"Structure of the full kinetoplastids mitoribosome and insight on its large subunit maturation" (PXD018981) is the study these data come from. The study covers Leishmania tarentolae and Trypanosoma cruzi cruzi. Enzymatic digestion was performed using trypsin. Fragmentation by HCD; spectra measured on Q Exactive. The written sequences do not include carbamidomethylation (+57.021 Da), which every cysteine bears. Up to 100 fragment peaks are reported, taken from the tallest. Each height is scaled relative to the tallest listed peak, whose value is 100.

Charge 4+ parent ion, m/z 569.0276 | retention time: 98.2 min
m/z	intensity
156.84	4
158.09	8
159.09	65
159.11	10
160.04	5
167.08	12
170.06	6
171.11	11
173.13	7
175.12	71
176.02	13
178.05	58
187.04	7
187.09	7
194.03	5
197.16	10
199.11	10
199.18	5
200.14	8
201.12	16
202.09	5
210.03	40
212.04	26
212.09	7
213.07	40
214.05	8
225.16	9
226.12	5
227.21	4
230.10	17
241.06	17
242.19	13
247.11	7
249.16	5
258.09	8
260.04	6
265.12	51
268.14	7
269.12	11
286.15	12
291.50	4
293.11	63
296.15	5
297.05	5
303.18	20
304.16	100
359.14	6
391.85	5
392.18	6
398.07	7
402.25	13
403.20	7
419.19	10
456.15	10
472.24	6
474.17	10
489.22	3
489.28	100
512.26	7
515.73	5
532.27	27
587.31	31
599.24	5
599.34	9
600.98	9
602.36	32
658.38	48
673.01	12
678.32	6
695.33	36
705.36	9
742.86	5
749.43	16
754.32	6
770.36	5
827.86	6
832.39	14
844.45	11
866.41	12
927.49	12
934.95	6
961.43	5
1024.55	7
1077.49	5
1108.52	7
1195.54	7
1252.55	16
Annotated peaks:
m/z 175.12: y1 +R
m/z 303.18: y2 +Q
m/z 402.25: y3 +V
m/z 489.28: y4 +S
m/z 602.36: y5 +L
m/z 749.43: y6 +F
m/z 1024.55: y8 +FQ
m/z 258.09: b2 +CP
m/z 359.14: b3 +T
m/z 474.17: b4 +D
m/z 158.09: y1-NH3
m/z 286.15: y2-NH3
m/z 456.15: b4-H2O
m/z 754.32: b13-NH3^2+
m/z 827.86: b14-NH3^2+
m/z 230.10: a2
Peptide candidates:
#1 CPTDYGRGGREFQFLSVQR (firm)
Modified residues: only the fixed ones | Elemental formula: C98H149N31O30S | Calculated mass: 2272.0807 Da | Precursor mass error: +0.2 ppm | Intensity explained: 25% | Bonds covered: 10 of 18 | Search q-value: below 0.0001 | Protein: Uncharacterized protein (LtaPh_0301400, A0A640KCN9) | Observed mass: 2272.081 Da